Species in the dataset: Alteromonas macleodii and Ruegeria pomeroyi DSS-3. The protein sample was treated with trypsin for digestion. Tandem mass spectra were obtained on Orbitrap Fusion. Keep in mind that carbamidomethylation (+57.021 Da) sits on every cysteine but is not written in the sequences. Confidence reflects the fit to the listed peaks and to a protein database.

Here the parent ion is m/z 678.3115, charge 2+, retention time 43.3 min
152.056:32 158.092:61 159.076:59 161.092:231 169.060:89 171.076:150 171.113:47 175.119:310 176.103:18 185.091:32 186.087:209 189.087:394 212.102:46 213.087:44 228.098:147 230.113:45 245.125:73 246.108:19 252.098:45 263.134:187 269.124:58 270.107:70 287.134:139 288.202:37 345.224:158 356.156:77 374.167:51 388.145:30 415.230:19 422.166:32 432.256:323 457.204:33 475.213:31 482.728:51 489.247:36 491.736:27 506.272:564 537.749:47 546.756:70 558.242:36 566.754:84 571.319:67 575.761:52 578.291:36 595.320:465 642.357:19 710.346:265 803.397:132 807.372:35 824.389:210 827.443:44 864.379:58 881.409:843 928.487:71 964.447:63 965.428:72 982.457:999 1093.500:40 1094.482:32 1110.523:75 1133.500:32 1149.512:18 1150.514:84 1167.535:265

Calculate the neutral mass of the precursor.
Neutral mass: 1354.608 Da; formula: (m/z − 1.00728) × 2.

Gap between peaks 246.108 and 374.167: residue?
Between the peaks lies a gap of 128.059, matching glutamine (Q), for which the residue mass is 128.059.

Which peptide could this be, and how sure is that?
STGQTGNDYSGIR
Conf.: 99%
Could also be: nothing close

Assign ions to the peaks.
{"y1": 175.119, "y2": 288.202, "y3": 345.224, "y4": 432.256, "y5": 595.320, "y6": 710.346, "y7": 824.389, "y8": 881.409, "y9": 982.457, "y9(2+)": 491.736, "y10": 1110.523, "y11": 1167.535, "b2": 189.087, "b3": 246.108, "b4": 374.167, "b5": 475.213, "y1-17": 158.092, "y4-17": 415.230, "y5-17": 578.291, "y8-17": 864.379, "y9-18": 964.447, "y9-17": 965.428, "y9-18(2+)": 482.728, "y10-17": 1093.500, "y10-18(2+)": 546.756, "y11-17": 1150.514, "y11-17(2+)": 575.761, "b2-18": 171.076, "b3-18": 228.098, "b4-18": 356.156, "b5-18": 457.204, "a2": 161.092, "int. TG": 159.076, "int. GI": 171.113, "int. GQ": 186.087, "int. QT-18": 212.102, "int. QT": 230.113, "int. TGQ-18": 269.124, "int. TGQ": 287.134, "int. TGND": 388.145}

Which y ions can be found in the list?
y1, y2, y3, y4, y5, y6, y7, y8, y9, y10 and y11.

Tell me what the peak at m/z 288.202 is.
Assignment for m/z 288.202: y2, i.e. the last 2 residues (IR), charge 1+.

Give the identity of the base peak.
Peak m/z 982.457 -> y9: the last 9 residues (TGNDYSGIR), charge 1+.